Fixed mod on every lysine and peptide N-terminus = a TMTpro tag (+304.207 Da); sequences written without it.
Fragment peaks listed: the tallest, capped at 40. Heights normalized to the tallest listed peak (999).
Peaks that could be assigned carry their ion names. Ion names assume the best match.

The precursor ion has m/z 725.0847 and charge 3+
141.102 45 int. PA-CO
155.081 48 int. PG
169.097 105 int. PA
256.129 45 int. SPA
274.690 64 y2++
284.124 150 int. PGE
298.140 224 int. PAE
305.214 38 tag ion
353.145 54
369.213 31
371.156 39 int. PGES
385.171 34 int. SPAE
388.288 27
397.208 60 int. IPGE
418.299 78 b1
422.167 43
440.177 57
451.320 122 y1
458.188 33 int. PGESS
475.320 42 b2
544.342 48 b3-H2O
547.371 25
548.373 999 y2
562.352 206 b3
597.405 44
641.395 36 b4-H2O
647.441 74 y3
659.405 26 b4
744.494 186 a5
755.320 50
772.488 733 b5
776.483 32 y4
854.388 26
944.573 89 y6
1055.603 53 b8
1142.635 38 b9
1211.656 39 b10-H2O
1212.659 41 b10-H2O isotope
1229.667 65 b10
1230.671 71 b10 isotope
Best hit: LGSPIPGESSPAEVPK [0.99]
Formula: C85[13C]14H163N19[15N]4O30 | Theoretical neutral mass: 2172.2287 Da | Explained intensity: 92% | Species: Saccharomyces cerevisiae | Observed mass: 2172.232 Da

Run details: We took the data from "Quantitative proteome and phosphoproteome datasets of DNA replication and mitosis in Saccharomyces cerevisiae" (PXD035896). The sample was sourced from Saccharomyces cerevisiae. Recorded for this sample: strain: W303; material: cells; genotype: wild type; medium: YEPD (yeast extract, peptone, glucose); method: TMT isobaric labelling. Cleaved with trypsin. The spectra were recorded with HCD fragmentation.